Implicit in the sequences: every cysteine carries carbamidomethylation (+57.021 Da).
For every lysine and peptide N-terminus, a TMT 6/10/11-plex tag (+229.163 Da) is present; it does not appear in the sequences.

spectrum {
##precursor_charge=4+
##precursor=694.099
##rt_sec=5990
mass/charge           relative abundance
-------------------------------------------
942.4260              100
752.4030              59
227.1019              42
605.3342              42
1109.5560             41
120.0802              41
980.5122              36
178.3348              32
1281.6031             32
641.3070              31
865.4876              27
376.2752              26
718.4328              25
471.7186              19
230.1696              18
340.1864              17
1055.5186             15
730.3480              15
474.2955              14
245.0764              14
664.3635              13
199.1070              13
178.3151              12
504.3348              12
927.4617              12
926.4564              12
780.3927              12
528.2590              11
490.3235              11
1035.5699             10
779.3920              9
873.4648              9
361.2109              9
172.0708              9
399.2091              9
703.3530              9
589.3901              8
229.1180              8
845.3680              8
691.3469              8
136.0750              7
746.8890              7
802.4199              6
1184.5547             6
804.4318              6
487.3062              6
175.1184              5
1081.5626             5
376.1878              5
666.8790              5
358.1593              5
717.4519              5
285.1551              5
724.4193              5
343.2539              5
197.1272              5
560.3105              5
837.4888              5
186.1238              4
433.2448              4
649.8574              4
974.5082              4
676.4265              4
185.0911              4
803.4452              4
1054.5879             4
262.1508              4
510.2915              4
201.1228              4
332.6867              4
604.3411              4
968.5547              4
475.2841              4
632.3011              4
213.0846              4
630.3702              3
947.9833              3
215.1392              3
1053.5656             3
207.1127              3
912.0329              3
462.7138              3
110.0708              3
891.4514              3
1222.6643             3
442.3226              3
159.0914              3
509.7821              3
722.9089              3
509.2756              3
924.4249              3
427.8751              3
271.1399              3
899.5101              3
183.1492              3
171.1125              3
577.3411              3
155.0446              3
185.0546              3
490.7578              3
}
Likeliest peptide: MIMFLDELGNVPELPDTTEHSR 0.99
Calculated mass: 2772.3665 Da
Intensity explained: 64%
Cleavages seen: 17 of 21
Source protein: Ras GTPase-activating protein 1 (RASA1, P20936)
Position in protein: 967-988
Measured neutral mass: 2772.367 Da
Order not fixed by the main ion series: L8-V11
Ion assignments:
ion	m/z
y1	175.1184
y2	262.1508
y3	399.2091
y4	528.2590
y6	730.3480
y7	845.3680
y8	942.4260
y8²⁺	471.7186
y9	1055.5186
y10	1184.5547
y11	1281.6031
y11²⁺	641.3070
y11³⁺	427.8751
b1	361.2109
b2	474.2955
b3	605.3342
b4	752.4030
b5	865.4876
b6	980.5122
b7	1109.5560
y8-H2O	924.4249
y8-H2O²⁺	462.7138
y11-H2O²⁺	632.3011
a3	577.3411
a5	837.4888
a7	1081.5626
int LG	171.1125
int GN	172.0708
int VP	197.1272
int PE-CO	199.1070
int LD-CO	201.1228
int PE	227.1019
int LD	229.1180
int DE	245.0764
int GNV	271.1399
int LGN	285.1551
int PEL	340.1864
int LDE	358.1593
int FLD	376.1878
imm H	110.0708
imm F	120.0802
intact tag	230.1696

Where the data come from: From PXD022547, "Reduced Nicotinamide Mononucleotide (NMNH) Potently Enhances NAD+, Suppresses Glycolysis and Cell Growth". The sample originates from Homo sapiens. Conditions of this sample: material: cultured cells. The protein sample was treated with trypsin for digestion. These are HCD spectra acquired on Orbitrap Fusion Lumos.